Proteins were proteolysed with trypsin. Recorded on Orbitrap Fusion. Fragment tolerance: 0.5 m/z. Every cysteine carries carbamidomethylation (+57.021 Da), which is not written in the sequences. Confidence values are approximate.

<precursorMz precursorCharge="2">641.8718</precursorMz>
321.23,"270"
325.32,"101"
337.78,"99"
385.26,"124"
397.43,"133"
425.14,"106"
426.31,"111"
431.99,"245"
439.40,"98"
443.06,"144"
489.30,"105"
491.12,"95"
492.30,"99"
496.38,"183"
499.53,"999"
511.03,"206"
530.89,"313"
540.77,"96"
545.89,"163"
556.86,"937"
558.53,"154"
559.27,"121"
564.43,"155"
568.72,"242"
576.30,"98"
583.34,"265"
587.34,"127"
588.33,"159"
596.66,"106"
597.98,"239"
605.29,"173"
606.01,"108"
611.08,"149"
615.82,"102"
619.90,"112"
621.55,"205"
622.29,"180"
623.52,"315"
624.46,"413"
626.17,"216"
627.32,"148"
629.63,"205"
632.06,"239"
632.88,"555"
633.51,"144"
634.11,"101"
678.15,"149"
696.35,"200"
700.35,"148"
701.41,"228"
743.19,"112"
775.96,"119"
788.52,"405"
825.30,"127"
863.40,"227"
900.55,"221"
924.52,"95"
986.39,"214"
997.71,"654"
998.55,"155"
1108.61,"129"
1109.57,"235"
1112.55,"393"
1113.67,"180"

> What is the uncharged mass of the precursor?
1281.729 Da, i.e. (m/z − 1.00728) × 2.

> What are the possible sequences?
GIDPISLDLLAR
Estimated confidence: 99%

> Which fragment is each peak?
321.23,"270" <none>
325.32,"101" <none>
337.78,"99" <none>
385.26,"124" <none>
397.43,"133" <none>
425.14,"106" <none>
426.31,"111" <none>
431.99,"245" <none>
439.40,"98" <none>
443.06,"144" <none>
489.30,"105" <none>
491.12,"95" <none>
492.30,"99" <none>
496.38,"183" <b_5>
499.53,"999" <y_9^2+>
511.03,"206" <none>
530.89,"313" <none>
540.77,"96" <none>
545.89,"163" <none>
556.86,"937" <y_10^2+>
558.53,"154" <none>
559.27,"121" <none>
564.43,"155" <none>
568.72,"242" <none>
576.30,"98" <none>
583.34,"265" <b_6>
587.34,"127" <y_5>
588.33,"159" <none>
596.66,"106" <none>
597.98,"239" <none>
605.29,"173" <none>
606.01,"108" <none>
611.08,"149" <none>
615.82,"102" <none>
619.90,"112" <none>
621.55,"205" <none>
622.29,"180" <none>
623.52,"315" <none>
624.46,"413" <none>
626.17,"216" <none>
627.32,"148" <none>
629.63,"205" <none>
632.06,"239" <none>
632.88,"555" <precursor-18^2+>
633.51,"144" <none>
634.11,"101" <none>
678.15,"149" <none>
696.35,"200" <b_7>
700.35,"148" <y_6>
701.41,"228" <none>
743.19,"112" <none>
775.96,"119" <none>
788.52,"405" <none>
825.30,"127" <none>
863.40,"227" <none>
900.55,"221" <y_8>
924.52,"95" <b_9>
986.39,"214" <none>
997.71,"654" <y_9>
998.55,"155" <y_9 isotope>
1108.61,"129" <b_11>
1109.57,"235" <none>
1112.55,"393" <y_10>
1113.67,"180" <y_10 isotope>

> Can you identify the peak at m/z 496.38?
You are looking at b_5 at m/z 496.38, which corresponds to the first 5 residues (GIDPI), charge 1+.